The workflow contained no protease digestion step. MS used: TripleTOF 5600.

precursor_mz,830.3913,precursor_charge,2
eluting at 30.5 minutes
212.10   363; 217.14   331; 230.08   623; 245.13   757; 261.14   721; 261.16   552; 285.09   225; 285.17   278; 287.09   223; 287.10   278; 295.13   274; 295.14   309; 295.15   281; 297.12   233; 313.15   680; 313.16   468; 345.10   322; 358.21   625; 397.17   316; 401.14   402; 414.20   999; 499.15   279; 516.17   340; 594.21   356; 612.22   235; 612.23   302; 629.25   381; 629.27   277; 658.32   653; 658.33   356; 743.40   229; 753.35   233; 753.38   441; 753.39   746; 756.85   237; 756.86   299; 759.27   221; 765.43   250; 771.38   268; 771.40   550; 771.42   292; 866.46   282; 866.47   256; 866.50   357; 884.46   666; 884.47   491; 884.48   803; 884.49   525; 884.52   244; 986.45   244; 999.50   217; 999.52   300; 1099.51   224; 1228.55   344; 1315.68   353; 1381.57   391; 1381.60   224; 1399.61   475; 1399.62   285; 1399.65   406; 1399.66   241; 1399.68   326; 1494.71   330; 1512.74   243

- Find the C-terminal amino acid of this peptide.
  E, that is, glutamate.

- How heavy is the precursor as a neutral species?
  Multiplying (m/z − 1.00728) by 2 gives a neutral mass of 1658.768 Da.

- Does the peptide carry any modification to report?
  No modifications to list.

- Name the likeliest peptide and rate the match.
  TPNTPFLIDNDGNIE (99%)

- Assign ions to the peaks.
  261.14  y2
287.10  internal-NDG
295.14  b3-18
313.15  b3
345.10  internal-DND
358.21  internal-PFL
397.17  b4-17
401.14  internal-NDGN
414.20  b4
658.32  b6
753.39  b7-18
759.27  y7-17
771.40  b7
866.47  b8-18
884.48  b8
999.52  b9
1399.65  b13
1494.71  b14-18
1512.74  b14

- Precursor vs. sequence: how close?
  m/z (calc) = 830.3967; error = -6.5 ppm.

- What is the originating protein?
  Calsyntenin-3 (CLSTN3, Q9BQT9), residues 187 to 201.